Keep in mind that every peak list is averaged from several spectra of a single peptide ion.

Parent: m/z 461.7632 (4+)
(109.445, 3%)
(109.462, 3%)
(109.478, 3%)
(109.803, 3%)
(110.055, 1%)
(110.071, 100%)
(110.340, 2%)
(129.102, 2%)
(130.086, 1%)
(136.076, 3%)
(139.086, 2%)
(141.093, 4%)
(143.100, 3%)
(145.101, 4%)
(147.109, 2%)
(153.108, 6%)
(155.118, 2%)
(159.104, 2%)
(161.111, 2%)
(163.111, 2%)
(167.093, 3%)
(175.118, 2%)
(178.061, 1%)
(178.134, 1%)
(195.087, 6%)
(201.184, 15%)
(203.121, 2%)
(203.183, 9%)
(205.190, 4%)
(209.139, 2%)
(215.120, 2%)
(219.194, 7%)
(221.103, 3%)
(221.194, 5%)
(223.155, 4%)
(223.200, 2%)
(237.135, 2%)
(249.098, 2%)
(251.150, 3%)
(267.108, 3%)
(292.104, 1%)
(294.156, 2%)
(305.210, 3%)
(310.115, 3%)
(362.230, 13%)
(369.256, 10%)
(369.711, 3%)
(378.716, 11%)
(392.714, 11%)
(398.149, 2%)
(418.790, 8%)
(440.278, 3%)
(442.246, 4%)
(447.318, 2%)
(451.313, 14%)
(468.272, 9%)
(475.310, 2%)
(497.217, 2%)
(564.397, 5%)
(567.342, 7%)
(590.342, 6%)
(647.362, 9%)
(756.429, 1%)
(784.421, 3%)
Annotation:
immonium H	110.071
int(GH-CO)	167.093
int(GH)	195.087
int(HV-CO)	209.139
int(HL-CO)	223.155
int(HV)	237.135
int(EH-H2O)	249.098
int(HL)	251.150
int(EH)	267.108
int(GHV)	294.156
intact tag	305.210
int(DGH)	310.115
b1	362.230
b5²⁺	392.714
int(MEH)	398.149
b6²⁺	442.246
a2	447.318
y1	451.313
b2	475.310
int(HVME)	497.217
y2	564.397
b3	590.342
b4	647.362
a5	756.429
b5	784.421
First choice: [+304.2054]-GLDGHVMEHLK[+304.2054] (99%)
Molecular formula: C67[13C]14H134N22[15N]2O22S | Calculated monoisotopic mass: 1843.0236 Da | Cleavages seen: 8 of 10 | Order not fixed by the main ion series: M7-H9

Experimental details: The sample was sourced from Arabidopsis thaliana. The method of fragmentation was HCD.